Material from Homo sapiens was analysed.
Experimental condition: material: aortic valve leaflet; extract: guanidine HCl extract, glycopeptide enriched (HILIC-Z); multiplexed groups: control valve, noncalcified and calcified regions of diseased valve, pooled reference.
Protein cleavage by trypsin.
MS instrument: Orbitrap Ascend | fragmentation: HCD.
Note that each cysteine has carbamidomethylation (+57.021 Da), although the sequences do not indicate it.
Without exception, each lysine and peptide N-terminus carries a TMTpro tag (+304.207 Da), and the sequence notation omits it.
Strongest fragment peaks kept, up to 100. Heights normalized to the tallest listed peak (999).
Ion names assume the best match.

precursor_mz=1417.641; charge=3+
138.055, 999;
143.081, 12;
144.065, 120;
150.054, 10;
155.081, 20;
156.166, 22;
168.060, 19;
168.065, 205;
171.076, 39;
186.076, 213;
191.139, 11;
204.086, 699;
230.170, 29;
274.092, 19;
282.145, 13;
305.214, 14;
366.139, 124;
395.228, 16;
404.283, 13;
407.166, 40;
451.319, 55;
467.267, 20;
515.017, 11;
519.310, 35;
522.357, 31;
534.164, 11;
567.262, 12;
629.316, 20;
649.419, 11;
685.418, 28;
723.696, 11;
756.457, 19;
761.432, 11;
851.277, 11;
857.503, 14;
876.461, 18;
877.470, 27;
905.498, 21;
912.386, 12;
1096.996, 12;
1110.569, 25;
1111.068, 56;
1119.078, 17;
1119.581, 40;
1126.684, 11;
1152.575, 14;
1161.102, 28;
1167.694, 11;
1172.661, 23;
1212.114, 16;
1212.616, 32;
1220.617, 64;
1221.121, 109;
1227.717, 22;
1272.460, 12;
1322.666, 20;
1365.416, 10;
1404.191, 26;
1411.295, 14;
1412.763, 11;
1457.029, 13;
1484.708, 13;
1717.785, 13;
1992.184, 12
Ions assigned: 138.055 [oxonium HexNAc fragment]; 144.065 [oxonium HexNAc fragment]; 168.065 [oxonium HexNAc-2H2O]; 186.076 [oxonium HexNAc-H2O]; 204.086 [oxonium HexNAc]; 305.214 [intact tag]; 366.139 [oxonium HexHexNAc]; 404.283 [b1]; 451.319 [y1]; 519.310 [b2]; 522.357 [y2]; 685.418 [y3]; 756.457 [y4]; 761.432 [b4]; 857.503 [y5]; 876.461 [b5]; 1119.078 [Y0 2+]; 1119.581 [Y0 2+ 13C]; 1152.575 [b7]; 1220.617 [Y1 2+]; 1221.121 [Y1 2+ 13C]
Candidate sequences: {"VDLEDFENNTAYAK carrying about 2013 Da of N-glycan of unsettled composition, taking the precursor as the M+1 isotope peak": "90%"}